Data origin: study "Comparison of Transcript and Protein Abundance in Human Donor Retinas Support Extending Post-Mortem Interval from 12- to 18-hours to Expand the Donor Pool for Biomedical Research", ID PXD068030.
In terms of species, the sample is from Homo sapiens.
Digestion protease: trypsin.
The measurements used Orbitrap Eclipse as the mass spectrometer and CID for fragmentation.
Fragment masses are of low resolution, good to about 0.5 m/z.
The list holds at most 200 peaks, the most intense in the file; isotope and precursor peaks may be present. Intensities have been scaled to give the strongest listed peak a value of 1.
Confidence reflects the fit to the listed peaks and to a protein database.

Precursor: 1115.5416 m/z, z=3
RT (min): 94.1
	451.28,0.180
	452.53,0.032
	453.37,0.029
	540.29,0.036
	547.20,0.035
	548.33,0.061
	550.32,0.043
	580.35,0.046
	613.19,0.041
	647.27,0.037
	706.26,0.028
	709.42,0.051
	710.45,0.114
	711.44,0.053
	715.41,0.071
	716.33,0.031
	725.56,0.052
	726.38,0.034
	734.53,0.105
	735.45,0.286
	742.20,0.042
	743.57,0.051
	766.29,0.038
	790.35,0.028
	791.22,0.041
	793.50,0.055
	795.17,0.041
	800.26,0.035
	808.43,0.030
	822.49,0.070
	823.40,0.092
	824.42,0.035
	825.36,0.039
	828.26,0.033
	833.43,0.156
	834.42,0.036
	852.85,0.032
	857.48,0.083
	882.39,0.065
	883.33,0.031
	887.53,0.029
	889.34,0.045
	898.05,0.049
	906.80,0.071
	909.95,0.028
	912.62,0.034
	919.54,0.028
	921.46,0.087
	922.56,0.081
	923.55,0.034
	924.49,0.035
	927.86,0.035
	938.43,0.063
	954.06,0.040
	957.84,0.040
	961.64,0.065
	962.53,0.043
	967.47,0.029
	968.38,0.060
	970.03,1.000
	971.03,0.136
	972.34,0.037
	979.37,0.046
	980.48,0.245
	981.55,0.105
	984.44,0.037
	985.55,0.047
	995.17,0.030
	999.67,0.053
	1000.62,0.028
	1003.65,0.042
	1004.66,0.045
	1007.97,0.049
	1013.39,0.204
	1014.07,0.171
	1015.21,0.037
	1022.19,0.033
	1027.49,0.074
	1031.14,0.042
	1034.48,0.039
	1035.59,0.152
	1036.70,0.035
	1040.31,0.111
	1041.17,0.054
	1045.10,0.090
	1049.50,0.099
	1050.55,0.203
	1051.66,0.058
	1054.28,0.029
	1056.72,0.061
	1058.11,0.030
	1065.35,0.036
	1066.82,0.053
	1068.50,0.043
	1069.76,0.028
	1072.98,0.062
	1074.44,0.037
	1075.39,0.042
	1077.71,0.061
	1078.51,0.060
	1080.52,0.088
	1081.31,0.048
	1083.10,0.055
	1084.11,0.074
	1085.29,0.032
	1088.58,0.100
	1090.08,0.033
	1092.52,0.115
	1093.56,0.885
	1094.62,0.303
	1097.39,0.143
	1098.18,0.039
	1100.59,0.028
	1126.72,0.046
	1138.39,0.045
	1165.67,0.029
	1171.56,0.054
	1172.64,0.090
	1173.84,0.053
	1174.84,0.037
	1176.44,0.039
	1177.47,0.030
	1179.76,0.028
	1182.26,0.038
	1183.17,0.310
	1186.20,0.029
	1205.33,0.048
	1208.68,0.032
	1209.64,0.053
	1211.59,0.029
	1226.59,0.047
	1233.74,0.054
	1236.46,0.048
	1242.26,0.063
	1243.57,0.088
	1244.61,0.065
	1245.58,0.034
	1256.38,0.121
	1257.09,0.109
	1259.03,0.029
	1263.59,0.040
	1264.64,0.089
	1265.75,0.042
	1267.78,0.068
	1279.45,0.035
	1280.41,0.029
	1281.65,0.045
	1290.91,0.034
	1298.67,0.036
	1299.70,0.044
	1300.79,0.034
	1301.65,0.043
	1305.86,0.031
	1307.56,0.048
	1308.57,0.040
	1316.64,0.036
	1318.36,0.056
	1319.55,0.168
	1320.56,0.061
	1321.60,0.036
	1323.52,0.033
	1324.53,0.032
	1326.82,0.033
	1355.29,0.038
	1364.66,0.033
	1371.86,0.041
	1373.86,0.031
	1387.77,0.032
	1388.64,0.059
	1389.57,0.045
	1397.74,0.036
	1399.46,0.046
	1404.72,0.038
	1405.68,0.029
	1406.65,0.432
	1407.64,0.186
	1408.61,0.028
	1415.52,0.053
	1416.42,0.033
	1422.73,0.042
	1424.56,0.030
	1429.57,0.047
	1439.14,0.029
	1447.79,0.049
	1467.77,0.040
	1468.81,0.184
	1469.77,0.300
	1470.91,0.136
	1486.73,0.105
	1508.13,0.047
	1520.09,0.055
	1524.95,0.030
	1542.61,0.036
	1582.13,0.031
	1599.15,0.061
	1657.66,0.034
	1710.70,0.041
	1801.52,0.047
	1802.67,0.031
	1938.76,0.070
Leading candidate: [TMTpro]-GADWVFLPESPPEEGWEEQM[Oxidation]C[Carbamidomethyl]VK[TMTpro] [very strong, 99%]
Error: +0.1 ppm | Share of listed intensity explained: 36% | Backbone bonds with an ion: 14 of 22 | Taxon: Homo sapiens | Observed mass: 3343.603 Da | Order not shown by the fragments: G1-D3, W4-V5, P8-E9, P11-E14
Peak labels: y1 at 451.28, y2 at 550.32, y3 at 710.45, y4 at 857.48, y5 at 985.55, y7 at 1243.57, y8 at 1429.57, y9 at 1486.73, y13 2+ at 970.03, y14 2+ at 1013.39, y17 2+ at 1183.17, y18 2+ at 1256.38, b3 at 548.33, b5 at 833.43, b6 at 980.48, b7 at 1093.56, b9 at 1319.55, b10 at 1406.65, b8-H2O at 1172.64, y3 isotope at 711.44, b5 isotope at 834.42, b6 isotope at 981.55, b7 isotope at 1094.62, b8-H2O isotope at 1173.84, b9 isotope at 1320.56, b10 isotope at 1407.64